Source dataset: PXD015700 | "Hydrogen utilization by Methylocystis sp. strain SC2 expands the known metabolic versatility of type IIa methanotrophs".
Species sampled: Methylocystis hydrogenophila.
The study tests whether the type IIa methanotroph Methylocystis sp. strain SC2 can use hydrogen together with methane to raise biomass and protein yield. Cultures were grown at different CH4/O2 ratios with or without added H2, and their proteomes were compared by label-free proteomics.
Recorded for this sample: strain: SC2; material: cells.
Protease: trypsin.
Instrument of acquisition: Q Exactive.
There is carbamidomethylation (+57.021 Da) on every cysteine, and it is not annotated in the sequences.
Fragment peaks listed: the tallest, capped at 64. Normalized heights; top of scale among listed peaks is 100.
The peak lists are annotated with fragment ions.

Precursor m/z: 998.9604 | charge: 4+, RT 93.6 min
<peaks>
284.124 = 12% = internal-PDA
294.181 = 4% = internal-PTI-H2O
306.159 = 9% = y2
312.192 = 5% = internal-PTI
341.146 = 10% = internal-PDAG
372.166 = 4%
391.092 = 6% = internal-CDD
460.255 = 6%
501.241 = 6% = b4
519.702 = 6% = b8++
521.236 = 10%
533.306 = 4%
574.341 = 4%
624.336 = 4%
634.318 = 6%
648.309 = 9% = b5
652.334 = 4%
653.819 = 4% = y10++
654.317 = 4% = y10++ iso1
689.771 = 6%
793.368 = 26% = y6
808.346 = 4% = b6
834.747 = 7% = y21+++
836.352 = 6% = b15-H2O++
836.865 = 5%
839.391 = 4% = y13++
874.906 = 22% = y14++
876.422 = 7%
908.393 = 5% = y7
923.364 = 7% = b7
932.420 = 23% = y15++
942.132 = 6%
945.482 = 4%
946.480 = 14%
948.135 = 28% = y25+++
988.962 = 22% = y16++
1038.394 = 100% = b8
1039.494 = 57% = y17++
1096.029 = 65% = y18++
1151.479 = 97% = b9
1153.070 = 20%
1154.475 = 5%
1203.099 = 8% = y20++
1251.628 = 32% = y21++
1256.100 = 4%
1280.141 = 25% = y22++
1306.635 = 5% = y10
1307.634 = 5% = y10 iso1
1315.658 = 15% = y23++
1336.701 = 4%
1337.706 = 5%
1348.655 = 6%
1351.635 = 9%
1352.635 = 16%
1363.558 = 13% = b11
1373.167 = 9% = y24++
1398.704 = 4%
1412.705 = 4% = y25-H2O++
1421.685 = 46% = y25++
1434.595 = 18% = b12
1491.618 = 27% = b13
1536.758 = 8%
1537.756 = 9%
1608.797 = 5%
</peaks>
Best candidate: SREQFCDDIPDAGPTIITLDAQQDELRDMNLEMR
ID confidence: 99%
Next best: -
Modified residues: only the fixed ones | Molecular formula: C165H266N48O61S3 | Calculated monoisotopic mass: 3991.8350 Da | Mass error: -5.6 ppm | Share of listed intensity explained: 81% | Bond coverage: 21 of 33 | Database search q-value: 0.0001 | Order taken from the database: S1-Q4, T15-I16, Q22-D24, E25-R27, M29-E32, M33-R34